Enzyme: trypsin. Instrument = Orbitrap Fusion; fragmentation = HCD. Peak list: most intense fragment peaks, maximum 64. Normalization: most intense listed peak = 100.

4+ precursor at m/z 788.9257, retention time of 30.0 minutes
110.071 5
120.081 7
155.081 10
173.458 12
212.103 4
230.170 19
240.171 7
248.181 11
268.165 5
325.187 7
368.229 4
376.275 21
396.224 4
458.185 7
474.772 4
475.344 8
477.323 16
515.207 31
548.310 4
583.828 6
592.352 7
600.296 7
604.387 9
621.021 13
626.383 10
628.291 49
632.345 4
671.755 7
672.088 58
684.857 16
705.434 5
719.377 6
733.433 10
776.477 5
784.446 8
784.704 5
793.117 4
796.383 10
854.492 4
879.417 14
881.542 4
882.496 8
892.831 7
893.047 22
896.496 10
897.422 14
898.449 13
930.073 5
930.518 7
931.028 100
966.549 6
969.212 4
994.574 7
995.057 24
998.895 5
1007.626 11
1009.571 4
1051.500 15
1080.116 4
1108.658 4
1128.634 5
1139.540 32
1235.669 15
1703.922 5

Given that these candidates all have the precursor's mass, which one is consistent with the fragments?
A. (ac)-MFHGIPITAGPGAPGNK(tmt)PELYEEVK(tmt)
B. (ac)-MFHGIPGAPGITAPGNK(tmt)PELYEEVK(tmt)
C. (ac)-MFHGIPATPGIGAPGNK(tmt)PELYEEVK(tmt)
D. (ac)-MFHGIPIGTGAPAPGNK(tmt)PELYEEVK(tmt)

C fits best. The number of matched b and y ions is 15 for A, 14 for B, 20 for C and 14 for D.

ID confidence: very strong
Matched peaks: 110.071 (imm H), 120.081 (imm F), 155.081 (PG internal), 230.170 (tag ion), 268.165 (GIP internal), 325.187 (PGIG internal), 376.275 (y1), 396.224 (PGIGA internal), 458.185 (b3), 475.344 (y2), 515.207 (b4), 600.296 (a5), 604.387 (y3), 621.021 (y12+++), 626.383 (PGNK(tmt) internal), 628.291 (b5), 733.433 (y4), 796.383 (b7), 879.417 (b8-H2O), 882.496 (y11++), 896.496 (y5), 897.422 (b8), 931.028 (y12++), 966.549 (y13++), 995.057 (y14++), 1009.571 (y6), 1051.500 (b10), 1080.116 (y16++), 1128.634 (y17++), 1235.669 (y8)